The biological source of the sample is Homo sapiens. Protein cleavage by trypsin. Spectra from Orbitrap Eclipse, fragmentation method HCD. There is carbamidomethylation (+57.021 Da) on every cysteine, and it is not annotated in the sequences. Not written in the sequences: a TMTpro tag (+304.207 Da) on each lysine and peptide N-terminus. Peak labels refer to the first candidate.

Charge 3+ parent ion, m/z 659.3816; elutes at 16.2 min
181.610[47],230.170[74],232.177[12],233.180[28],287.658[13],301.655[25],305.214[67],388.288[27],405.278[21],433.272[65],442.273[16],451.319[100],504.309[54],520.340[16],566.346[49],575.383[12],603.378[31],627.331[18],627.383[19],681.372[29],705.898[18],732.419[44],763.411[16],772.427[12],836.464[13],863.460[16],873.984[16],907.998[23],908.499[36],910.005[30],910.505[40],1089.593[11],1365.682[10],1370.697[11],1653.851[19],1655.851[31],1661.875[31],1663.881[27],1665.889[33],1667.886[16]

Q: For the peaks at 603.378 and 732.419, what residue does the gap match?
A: The gap is 129.041, which matches glutamate (E), residue mass 129.043.

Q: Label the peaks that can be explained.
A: 451.319 [y1] | 566.346 [y2] | 681.372 [y3] | 433.272 [b1] | 504.309 [b2] | 603.378 [b3] | 732.419 [b4] | 863.460 [b5] | 705.898 [b7^2+] | 763.411 [b8^2+] | 405.278 [a1] | 575.383 [a3] | 305.214 [cleaved tag]

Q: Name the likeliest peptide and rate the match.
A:
1) QAVEMKN(deam)DK | 0.99

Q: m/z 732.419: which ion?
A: At m/z 732.419 the ion is b4, which denotes the first 4 residues (QAVE), charge 1+.